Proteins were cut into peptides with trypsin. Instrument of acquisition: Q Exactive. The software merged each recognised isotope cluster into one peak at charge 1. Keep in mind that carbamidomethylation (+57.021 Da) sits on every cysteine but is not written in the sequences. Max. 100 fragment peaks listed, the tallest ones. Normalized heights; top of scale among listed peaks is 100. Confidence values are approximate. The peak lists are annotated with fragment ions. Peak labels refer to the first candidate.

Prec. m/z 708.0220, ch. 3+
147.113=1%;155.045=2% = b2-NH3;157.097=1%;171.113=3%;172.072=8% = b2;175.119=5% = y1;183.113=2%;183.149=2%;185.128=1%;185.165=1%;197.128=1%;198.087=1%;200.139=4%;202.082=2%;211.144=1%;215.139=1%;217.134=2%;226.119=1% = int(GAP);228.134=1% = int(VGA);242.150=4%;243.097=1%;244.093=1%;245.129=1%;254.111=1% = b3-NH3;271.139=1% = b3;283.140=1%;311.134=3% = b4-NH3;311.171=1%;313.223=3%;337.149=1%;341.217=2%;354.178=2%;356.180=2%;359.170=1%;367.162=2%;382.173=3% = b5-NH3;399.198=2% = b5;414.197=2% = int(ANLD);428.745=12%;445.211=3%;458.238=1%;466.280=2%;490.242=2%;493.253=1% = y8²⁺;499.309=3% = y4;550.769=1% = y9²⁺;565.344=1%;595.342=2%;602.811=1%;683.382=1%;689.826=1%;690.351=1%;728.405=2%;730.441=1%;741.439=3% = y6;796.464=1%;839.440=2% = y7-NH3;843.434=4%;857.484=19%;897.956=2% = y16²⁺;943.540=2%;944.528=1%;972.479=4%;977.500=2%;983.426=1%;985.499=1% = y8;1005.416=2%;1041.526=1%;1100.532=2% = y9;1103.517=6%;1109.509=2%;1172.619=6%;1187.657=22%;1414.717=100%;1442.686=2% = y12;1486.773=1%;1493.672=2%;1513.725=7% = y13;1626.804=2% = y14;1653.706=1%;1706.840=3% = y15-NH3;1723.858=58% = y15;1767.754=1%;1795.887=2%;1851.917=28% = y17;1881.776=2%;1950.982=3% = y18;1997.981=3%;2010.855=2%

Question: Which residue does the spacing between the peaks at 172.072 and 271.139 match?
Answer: A residue mass of 99.068, that of valine (V), matches the observed gap of 99.067.

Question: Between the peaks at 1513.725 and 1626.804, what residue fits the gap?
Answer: gap=113.079; residue=leucine or isoleucine (L/I); residue mass=113.084

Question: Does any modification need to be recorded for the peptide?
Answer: No reportable modification.

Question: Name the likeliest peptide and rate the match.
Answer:
1. GNVGAPLANLDDEDLEPARR (confidence 0.99)